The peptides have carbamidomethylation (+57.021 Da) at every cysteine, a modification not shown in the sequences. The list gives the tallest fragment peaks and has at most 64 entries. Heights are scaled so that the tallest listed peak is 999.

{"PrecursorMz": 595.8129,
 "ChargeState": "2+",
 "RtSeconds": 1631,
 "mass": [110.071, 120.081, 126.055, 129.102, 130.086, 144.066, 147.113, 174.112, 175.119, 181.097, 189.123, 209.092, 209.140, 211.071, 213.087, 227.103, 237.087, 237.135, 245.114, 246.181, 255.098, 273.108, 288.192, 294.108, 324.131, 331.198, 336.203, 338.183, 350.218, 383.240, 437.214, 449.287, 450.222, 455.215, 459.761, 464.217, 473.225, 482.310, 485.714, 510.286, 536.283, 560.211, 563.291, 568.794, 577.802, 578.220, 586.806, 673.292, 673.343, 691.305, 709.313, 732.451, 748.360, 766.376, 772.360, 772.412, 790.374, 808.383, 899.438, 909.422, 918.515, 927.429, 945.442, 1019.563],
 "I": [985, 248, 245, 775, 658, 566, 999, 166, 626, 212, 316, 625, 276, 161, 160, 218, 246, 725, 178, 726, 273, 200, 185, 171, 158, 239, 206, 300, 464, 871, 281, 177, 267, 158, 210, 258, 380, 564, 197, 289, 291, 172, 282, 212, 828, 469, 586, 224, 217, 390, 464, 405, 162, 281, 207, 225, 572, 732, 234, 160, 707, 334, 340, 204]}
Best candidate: [+42.0106]-ETGEHLVHVK
ID confidence: 0.99
Other candidates: -
Elemental formula: C52H83N15O17; Mass error: +1.8 ppm; Share of listed intensity explained: 65%; Bonds covered: 7 of 9; Residues the ladder does not order: G3-E4, H5-L6
Matched peaks: 110.071 (imm(H)), 129.102 (y1-H2O), 130.086 (y1-NH3), 144.066 (a1), 147.113 (y1), 209.140 (VH-CO internal), 237.135 (VH internal), 245.114 (a2), 246.181 (y2), 255.098 (b2-H2O), 273.108 (b2), 324.131 (GEH internal), 336.203 (VHV internal), 350.218 (HLV internal), 383.240 (y3), 437.214 (GEHL internal), 449.287 (LVHV internal), 459.761 (y8++), 464.217 (b8-H2O++), 473.225 (b8++), 482.310 (y4), 510.286 (y9++), 578.220 (b5-H2O), 586.806 (precursor-H2O++), 691.305 (b6-H2O), 709.313 (b6), 732.451 (y6), 790.374 (b7-H2O), 808.383 (b7), 918.515 (y8), 927.429 (b8-H2O), 945.442 (b8), 1019.563 (y9)

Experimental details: This one is from Homo sapiens. The sample: clinical group: histologically normal; time: adult; material: testis; extract: SDS-PAGE gel protein fractionation; method: gel fractionation, LTQ Orbitrap Elite; fraction: 08. The digesting enzyme was trypsin. Fragmented by HCD.